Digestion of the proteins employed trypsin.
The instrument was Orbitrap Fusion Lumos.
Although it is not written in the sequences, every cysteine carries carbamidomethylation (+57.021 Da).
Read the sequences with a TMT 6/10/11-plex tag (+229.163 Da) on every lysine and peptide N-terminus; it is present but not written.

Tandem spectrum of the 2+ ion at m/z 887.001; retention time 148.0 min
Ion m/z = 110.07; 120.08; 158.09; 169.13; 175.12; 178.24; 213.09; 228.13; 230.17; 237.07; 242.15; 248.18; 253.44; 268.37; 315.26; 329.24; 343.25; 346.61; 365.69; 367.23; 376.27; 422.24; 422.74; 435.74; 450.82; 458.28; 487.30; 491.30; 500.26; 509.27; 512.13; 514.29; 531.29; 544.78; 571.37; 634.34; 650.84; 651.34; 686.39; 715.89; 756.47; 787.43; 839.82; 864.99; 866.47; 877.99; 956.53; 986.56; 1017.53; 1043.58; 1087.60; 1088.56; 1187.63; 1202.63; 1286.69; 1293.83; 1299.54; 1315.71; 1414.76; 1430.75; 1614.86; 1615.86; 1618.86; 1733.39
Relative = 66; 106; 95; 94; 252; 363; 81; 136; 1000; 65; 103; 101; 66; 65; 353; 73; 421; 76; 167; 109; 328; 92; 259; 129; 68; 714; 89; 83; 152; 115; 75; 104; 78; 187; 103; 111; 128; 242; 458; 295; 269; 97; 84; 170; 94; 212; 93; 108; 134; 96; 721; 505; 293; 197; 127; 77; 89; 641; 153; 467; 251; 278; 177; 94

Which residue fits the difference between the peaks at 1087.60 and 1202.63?
The match is aspartate (D): gap 115.03, residue mass 115.03.

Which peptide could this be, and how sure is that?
{"LDLDTTEAVVAGIAR": "99%"}

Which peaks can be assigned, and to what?
158.09 = y1-17, 175.12 = y1, 228.13 = internal VAG, 230.17 = tag ion, 242.15 = internal AGI, 315.26 = a1, 343.25 = b1, 458.28 = b2, 487.30 = y5, 571.37 = b3, 686.39 = b4, 756.47 = y8, 787.43 = b5, 877.99 = precursor-18(2+), 986.56 = y10, 1017.53 = b7, 1087.60 = y11, 1088.56 = b8, 1187.63 = b9, 1202.63 = y12, 1286.69 = b10, 1315.71 = y13, 1414.76 = b12, 1430.75 = y14

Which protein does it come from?
Trifunctional purine biosynthetic protein adenosine-3 (GART, A0ABI7YY15), residues 543 to 557.

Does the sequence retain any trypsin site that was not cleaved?
None present.

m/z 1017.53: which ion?
m/z 1017.53 is identified as b7, representing the first 7 residues (LDLDTTE), charge 1+.

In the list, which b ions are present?
b1, b2, b3, b4, b5, b7, b8, b9, b10 and b12.